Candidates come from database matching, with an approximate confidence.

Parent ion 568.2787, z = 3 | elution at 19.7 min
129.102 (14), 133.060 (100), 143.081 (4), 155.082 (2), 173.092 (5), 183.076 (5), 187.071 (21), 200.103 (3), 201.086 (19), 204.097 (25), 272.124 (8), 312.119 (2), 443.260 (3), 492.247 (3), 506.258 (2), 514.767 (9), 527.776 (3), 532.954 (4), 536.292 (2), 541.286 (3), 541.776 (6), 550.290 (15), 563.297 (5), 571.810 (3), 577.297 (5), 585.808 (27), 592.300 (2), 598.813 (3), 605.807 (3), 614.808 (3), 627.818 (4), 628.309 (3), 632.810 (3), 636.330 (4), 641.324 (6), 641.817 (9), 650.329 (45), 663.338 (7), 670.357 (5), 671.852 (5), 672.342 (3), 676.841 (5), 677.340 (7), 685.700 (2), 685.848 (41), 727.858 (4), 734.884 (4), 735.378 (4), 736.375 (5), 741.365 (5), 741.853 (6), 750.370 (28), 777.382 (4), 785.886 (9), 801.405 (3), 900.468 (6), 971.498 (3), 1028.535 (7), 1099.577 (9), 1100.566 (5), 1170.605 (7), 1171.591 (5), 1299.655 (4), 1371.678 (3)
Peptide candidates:
* KGEKKDDVQAAEAEAN [99%]
Calculated mass: 1701.8170 Da
Error: -1.6 ppm
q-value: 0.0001
Organism: Homo sapiens
Precursor neutral mass: 1701.814 Da
Residues whose order the peaks leave open: K1-K4, K5-D7
Ion assignments: 133.060 y1; 650.329 b12++; 685.848 b13++; 750.370 b14++; 585.808 b11++; 204.097 y2; 187.071 y2-NH3; 201.086 int(AE); 550.290 b10++; 641.817 b12-NH3++; 785.886 b15++; 514.767 b9++; 1099.577 b10; 272.124 int(AAE); 1170.605 b11; 677.340 b13-NH3++; 1028.535 b9; 741.853 b14-NH3++; 541.776 b10-NH3++; 641.324 b12-H2O++; 900.468 b8; 577.297 b11-NH3++; 173.092 int(AE-CO); 183.076 int(AE-H2O); 676.841 b13-H2O++; 741.365 b14-H2O++; 143.081 int(AA); 1299.655 b12; 200.103 int(QA); 801.405 b7; 443.260 b4; 541.286 b10-H2O++; 506.258 b9-NH3++

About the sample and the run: The sample was sourced from Homo sapiens. Conditions of this sample: material: frontal cortex; clinical group: Alzheimer's disease. Proteolysis: Lys-N. Instrument and fragmentation method: Orbitrap Eclipse, HCD.